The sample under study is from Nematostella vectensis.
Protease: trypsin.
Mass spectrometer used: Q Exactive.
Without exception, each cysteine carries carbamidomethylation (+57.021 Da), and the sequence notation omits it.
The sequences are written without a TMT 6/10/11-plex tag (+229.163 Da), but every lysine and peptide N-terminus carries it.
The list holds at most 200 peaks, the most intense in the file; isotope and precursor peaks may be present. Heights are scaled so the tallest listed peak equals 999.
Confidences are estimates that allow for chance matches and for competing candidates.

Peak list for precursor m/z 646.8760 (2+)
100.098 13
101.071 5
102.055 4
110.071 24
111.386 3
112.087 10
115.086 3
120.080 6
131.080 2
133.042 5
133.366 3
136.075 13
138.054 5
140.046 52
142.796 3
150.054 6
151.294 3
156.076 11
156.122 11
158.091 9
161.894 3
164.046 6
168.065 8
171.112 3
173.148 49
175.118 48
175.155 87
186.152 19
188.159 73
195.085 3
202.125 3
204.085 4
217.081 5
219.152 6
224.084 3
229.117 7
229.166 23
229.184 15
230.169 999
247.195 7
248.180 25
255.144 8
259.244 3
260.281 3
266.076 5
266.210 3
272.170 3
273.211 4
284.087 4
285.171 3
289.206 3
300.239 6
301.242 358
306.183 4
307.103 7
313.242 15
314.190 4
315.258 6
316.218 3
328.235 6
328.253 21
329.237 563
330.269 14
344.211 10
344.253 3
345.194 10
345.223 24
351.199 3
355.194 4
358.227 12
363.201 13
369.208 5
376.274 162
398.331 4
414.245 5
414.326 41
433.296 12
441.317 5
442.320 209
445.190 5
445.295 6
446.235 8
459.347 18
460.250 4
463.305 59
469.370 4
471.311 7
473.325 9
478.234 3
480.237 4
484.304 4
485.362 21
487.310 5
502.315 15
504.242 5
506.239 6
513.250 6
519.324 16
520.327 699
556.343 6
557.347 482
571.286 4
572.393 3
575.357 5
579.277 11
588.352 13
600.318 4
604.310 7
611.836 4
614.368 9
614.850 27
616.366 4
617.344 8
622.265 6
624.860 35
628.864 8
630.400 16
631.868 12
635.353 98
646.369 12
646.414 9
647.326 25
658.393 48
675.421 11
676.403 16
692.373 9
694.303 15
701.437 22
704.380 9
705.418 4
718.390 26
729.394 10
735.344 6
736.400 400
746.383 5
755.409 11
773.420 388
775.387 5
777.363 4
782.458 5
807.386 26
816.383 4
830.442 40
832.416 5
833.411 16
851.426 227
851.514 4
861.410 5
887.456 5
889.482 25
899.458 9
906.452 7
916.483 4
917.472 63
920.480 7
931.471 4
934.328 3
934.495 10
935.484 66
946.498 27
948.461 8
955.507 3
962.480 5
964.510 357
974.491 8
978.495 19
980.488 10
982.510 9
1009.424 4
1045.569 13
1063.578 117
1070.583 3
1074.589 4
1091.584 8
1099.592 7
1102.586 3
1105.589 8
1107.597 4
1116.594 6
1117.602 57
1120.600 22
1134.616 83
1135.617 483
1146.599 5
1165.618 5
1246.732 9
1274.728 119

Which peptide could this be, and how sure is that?
VIDTDGSK, probability 99%

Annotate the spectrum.
int DT: 217.081
int ID: 229.117
cleaved tag: 230.169
a1: 301.242
b1: 329.237
y1: 376.274
a2: 414.326
b2: 442.320
int IDTD: 445.190
y2-H2O: 445.295
y2: 463.305
y3-H2O: 502.315
y3: 520.327
b3: 557.347
y4-H2O: 617.344
a4: 630.400
y4: 635.353
b4: 658.393
y5-H2O: 718.390
y5: 736.400
b5-H2O: 755.409
b5: 773.420
b6: 830.442
y6-H2O: 833.411
y6: 851.426
a7: 889.482
b7-H2O: 899.458
b7: 917.472
y7-H2O: 946.498
y7: 964.510

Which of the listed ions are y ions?
y1, y2, y3, y4, y5, y6 and y7.

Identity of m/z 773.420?
Assignment for m/z 773.420: b5, i.e. the first 5 residues (VIDTD), charge 1+.

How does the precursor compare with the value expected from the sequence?
Calc. m/z 646.8767, error -1.1 ppm.